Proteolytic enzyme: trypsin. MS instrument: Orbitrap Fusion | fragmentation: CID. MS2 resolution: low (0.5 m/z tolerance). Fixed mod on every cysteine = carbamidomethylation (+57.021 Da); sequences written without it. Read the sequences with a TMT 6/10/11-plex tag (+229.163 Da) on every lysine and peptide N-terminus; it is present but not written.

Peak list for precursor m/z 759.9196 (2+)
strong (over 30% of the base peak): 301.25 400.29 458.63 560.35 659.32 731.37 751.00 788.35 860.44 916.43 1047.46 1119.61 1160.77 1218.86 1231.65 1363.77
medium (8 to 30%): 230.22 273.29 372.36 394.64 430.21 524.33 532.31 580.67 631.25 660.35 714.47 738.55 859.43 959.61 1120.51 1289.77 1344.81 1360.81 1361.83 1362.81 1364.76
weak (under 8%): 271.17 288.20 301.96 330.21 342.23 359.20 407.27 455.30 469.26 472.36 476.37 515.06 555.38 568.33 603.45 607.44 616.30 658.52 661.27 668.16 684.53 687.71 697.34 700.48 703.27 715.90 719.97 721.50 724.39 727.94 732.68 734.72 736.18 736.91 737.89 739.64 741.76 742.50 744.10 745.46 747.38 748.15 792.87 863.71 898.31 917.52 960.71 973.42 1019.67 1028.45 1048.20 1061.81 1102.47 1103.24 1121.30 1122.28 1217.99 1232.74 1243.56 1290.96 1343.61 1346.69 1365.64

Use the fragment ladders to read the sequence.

Precursor: m/z 759.9196; charge: 2+; neutral mass: 1517.825 Da.

y ladder as read from the C-terminus, with water plus a proton (19.018) as the base:
y2 288.20: +269.18 = a gap consistent with L/I + R
y3 359.20: +71.00 = A
y4 472.36: +113.16 = L/I
y5 603.45: +131.09 = M
y? 731.37: +127.92 = a gap consistent with Q, or A + G
y? 860.44: +129.07 = E
y? 959.61: +99.17 = V
y? 1119.61: +160.00 = C(+57.02)
y? 1218.86: +99.25 = V
Step from the last y ion to MH+: 299.97 = A with the terminal +229.16

b series from the N-terminal end, starting value H+ (1.007):
b1 301.25: +300.24 = A with the terminal +229.16
b2 400.29: +99.04 = V
b3 560.35: +160.06 = C(+57.02)
b4 659.32: +98.97 = V
b5 788.35: +129.03 = E
b6 859.43: +71.08 = A
b7 916.43: +57.00 = G
b8 1047.46: +131.03 = M
b9 1160.77: +113.31 = L/I
b10 1231.65: +70.88 = A
b11 1344.81: +113.16 = L/I
Beyond the last b ion, up to the whole peptide (MH+, less water): 156.01 = R

The match is the peptide AVCVEAGMLALR. Its calculated mass is 1517.826 Da. These steps cannot tell L from I.

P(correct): 99%
Ion assignments: 288.20: y2 | 359.20: y3 | 472.36: y4 | 603.45: y5 | 731.37: y7 | 860.44: y8 | 959.61: y9 | 1119.61: y10 | 1218.86: y11 | 301.25: b1 | 400.29: b2 | 560.35: b3 | 659.32: b4 | 788.35: b5 | 859.43: b6 | 916.43: b7 | 1047.46: b8 | 1160.77: b9 | 1231.65: b10 | 1344.81: b11 | 271.17: y2-NH3 | 342.23: y3-NH3 | 455.30: y4-NH3 | 714.47: y7-NH3 | 1102.47: y10-NH3 | 273.29: a1 | 372.36: a2 | 532.31: a3 | 631.25: a4 | 751.00: p-H2O++ | 917.52: b7 13C | 960.71: y9 13C | 1120.51: y10 13C | 1232.74: b10 13C